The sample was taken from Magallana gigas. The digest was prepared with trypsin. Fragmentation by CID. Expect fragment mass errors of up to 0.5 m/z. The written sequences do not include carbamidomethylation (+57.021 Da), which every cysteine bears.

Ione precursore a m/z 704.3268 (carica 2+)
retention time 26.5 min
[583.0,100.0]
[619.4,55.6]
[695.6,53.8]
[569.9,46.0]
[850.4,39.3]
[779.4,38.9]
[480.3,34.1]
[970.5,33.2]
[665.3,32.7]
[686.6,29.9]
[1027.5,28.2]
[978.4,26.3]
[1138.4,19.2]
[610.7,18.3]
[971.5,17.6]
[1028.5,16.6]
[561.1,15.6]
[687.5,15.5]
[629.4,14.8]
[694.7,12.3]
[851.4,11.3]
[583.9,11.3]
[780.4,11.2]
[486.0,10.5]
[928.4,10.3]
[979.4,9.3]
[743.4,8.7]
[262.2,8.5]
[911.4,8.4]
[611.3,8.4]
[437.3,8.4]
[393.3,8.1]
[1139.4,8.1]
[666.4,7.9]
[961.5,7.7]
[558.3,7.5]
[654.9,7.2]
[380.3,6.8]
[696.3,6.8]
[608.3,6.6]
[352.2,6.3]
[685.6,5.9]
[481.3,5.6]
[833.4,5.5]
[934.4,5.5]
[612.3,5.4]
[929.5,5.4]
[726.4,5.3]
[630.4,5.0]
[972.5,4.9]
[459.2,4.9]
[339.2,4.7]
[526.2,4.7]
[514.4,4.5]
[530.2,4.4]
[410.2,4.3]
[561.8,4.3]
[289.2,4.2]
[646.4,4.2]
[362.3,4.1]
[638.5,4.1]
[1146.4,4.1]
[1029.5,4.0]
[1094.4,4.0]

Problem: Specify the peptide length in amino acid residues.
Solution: Length: 13 residues.

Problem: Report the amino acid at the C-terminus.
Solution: Arginine, symbol R.

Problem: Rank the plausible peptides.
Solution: VAVCQANGQSMSR
Est. probability: 0.99

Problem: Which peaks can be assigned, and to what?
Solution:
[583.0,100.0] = ?
[619.4,55.6] = y11^2
[695.6,53.8] = precursor-H2O^2
[569.9,46.0] = y10^2
[850.4,39.3] = y8
[779.4,38.9] = y7
[480.3,34.1] = y4
[970.5,33.2] = ?
[665.3,32.7] = y6
[686.6,29.9] = ?
[1027.5,28.2] = ?
[978.4,26.3] = y9
[1138.4,19.2] = y10
[610.7,18.3] = ?
[971.5,17.6] = ?
[1028.5,16.6] = ?
[561.1,15.6] = ?
[687.5,15.5] = ?
[629.4,14.8] = b6
[694.7,12.3] = ?
[851.4,11.3] = y8 iso1
[583.9,11.3] = ?
[780.4,11.2] = y7 iso1
[486.0,10.5] = ?
[928.4,10.3] = b9
[979.4,9.3] = y9 iso1
[743.4,8.7] = b7
[262.2,8.5] = y2
[911.4,8.4] = b9-NH3
[611.3,8.4] = b6-H2O
[437.3,8.4] = ?
[393.3,8.1] = y3
[1139.4,8.1] = y10 iso1
[666.4,7.9] = y6 iso1
[961.5,7.7] = y9-NH3
[558.3,7.5] = b5
[654.9,7.2] = y12^2
[380.3,6.8] = ?
[696.3,6.8] = ?
[608.3,6.6] = y5
[352.2,6.3] = ?
[685.6,5.9] = ?
[481.3,5.6] = y4 iso1
[833.4,5.5] = y8-NH3
[934.4,5.5] = ?
[612.3,5.4] = ?
[929.5,5.4] = b9 iso1
[726.4,5.3] = b7-NH3
[630.4,5.0] = b6 iso1
[972.5,4.9] = ?
[459.2,4.9] = ?
[339.2,4.7] = ?
[526.2,4.7] = ?
[514.4,4.5] = ?
[530.2,4.4] = a5
[410.2,4.3] = ?
[561.8,4.3] = ?
[289.2,4.2] = ?
[646.4,4.2] = ?
[362.3,4.1] = ?
[638.5,4.1] = ?
[1146.4,4.1] = b11
[1029.5,4.0] = ?
[1094.4,4.0] = ?

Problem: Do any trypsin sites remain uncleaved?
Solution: There are none.

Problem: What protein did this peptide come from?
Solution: Uncharacterized protein (A0A8W8KNR0), residues 31 to 43.